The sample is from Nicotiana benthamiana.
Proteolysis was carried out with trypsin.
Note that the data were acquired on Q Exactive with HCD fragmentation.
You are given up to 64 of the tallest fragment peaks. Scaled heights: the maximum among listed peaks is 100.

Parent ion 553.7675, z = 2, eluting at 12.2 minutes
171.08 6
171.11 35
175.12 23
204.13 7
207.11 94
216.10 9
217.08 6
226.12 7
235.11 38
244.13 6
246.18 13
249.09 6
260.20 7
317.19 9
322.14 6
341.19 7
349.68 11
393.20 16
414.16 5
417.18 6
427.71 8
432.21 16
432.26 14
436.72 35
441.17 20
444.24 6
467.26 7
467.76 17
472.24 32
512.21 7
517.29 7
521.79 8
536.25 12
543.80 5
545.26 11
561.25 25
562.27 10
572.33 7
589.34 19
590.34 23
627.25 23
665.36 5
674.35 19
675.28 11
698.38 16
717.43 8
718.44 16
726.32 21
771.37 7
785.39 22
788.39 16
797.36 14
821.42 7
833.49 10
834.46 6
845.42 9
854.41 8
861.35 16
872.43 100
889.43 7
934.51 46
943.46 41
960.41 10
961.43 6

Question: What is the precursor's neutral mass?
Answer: (m/z − 1.00728) × 2 = 1105.520 Da.

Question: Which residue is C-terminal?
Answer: The residue is lysine (K).

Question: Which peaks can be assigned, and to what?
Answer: 246.18: y2 +VK; 432.26: y3 +W; 349.68: y5(2+) +HE; 785.39: y6 +S; 393.20: y6(2+); 872.43: y7 +S; 436.72: y7(2+); 943.46: y8 +A; 472.24: y8(2+); 235.11: b2 +YA; 322.14: b3 +S; 675.28: b6 +SHE; 861.35: b7 +W; 854.41: y7-H2O; 427.71: y7-H2O(2+); 207.11: a2; 441.17: SSHE internal

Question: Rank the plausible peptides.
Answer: YASSHEWVK
How sure: 0.99

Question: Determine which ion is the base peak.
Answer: That peak, m/z 872.43, is y7: the last 7 residues (SSHEWVK), charge 1+.

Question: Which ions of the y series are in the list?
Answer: y2, y3, y5, y6, y7 and y8.

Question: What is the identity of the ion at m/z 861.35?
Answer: That's b7 at m/z 861.35, in other words the first 7 residues (YASSHEW), charge 1+.

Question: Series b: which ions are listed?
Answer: b2, b3, b6 and b7.